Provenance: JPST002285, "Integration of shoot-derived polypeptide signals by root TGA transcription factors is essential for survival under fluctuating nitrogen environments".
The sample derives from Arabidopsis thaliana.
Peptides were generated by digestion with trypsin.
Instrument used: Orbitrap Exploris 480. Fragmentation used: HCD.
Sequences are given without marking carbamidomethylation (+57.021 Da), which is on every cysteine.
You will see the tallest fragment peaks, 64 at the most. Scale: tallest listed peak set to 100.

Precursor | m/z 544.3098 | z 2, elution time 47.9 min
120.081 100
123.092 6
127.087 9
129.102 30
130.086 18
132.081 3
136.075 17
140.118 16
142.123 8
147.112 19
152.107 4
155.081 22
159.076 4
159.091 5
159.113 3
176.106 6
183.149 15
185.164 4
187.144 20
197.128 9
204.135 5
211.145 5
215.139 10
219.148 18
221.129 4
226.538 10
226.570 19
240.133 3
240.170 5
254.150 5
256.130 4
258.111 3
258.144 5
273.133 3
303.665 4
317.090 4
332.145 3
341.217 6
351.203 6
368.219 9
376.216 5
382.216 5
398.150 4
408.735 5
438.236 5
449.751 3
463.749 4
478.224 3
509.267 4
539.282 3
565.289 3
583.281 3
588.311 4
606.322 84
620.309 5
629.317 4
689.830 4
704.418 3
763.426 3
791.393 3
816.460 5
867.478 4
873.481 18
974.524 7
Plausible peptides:
1. LTGPIPASFGK (very strong, 99%)
PTMs: none; Molecular formula: C51H82N12O14; Calculated monoisotopic mass: 1086.6073 Da; Explained intensity: 65%; Backbone bonds with an ion: 9 of 10; Precursor neutral mass: 1086.605 Da; Order not shown by the fragments: P4-I5
Explained peaks:
147.112  y1+
204.135  y2+
351.203  y3+
438.236  y4+
509.267  y5+
606.322  y6+
303.665  y6++
816.460  y8+
408.735  y8++
873.481  y9+
974.524  y10+
215.139  b2+
129.102  y1-H2O+
130.086  y1-NH3+
588.311  y6-H2O+
197.128  b2-H2O+
254.150  b3-H2O+
187.144  a2+
127.087  internal GP-CO
155.081  internal GP
159.076  internal TG
183.149  internal PI-CO
211.145  internal PI
256.130  internal TGP
120.081  Imm-F